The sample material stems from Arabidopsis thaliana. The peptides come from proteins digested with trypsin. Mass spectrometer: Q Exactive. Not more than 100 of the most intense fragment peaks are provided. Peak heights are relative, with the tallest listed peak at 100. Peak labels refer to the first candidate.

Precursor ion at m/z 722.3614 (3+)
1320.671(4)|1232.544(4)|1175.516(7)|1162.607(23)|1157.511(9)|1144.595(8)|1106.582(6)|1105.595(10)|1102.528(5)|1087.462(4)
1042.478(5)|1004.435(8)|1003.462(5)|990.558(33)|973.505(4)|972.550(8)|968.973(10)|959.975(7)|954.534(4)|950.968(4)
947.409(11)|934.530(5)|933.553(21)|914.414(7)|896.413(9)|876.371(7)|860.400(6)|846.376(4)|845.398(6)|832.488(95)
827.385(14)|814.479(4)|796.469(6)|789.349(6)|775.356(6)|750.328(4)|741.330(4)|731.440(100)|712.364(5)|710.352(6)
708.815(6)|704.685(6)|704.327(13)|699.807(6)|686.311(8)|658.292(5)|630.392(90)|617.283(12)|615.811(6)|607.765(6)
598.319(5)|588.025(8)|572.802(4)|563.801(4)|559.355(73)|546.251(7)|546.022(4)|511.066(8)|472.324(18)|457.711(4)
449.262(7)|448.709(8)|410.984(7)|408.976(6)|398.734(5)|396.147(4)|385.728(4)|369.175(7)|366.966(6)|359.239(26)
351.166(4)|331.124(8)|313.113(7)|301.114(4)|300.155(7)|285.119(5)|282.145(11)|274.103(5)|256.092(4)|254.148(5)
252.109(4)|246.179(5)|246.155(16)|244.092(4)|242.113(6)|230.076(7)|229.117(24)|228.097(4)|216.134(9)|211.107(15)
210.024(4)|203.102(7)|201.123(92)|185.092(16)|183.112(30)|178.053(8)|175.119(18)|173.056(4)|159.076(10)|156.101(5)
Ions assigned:
* 159.076 = int. AS
* 173.056 = int. GD
* 175.119 = y1
* 185.092 = int. TT-H2O
* 201.123 = a2
* 203.102 = int. TT
* 211.107 = b2-H2O
* 216.134 = int. SK
* 229.117 = b2
* 230.076 = int. ND
* 244.092 = int. AGD
* 246.155 = y2
* 256.092 = int. DSA-H2O
* 274.103 = int. DSA
* 282.145 = b3-H2O
* 300.155 = b3
* 301.114 = int. AGDG
* 313.113 = int. TND-H2O
* 331.124 = int. TND
* 359.239 = y3
* 369.175 = b4-H2O
* 457.711 = b9-H2O++
* 472.324 = y4
* 559.355 = y5
* 572.802 = y12-H2O++
* 598.319 = b6-H2O
* 607.765 = b13-H2O++
* 630.392 = y6
* 658.292 = b14-H2O++
* 708.815 = b15-H2O++
* 712.364 = b7-H2O
* 731.440 = y7
* 814.479 = y8-H2O
* 827.385 = b8-H2O
* 832.488 = y8
* 845.398 = b8
* 914.414 = b9-H2O
* 959.975 = y20-H2O++
* 968.973 = y20++
* 972.550 = y10-H2O
* 990.558 = y10
* 1003.462 = b10
* 1042.478 = b11-H2O
* 1105.595 = y11
* 1144.595 = y12-H2O
* 1157.511 = b12-H2O
* 1162.607 = y12
* 1175.516 = b12
* 1232.544 = b13
* 1320.671 = y14
Rank 1: EVASKTNDSAGDGTTTASILAR
Assignment confidence: 0.99
Other candidates: none close
PTMs: none
Theoretical neutral mass: 2164.0608 Da
Share of listed intensity explained: 72%
Backbone bonds with an ion: 15 of 21
Order not fixed by the main ion series: E1-V2, S4-D8, S9-A10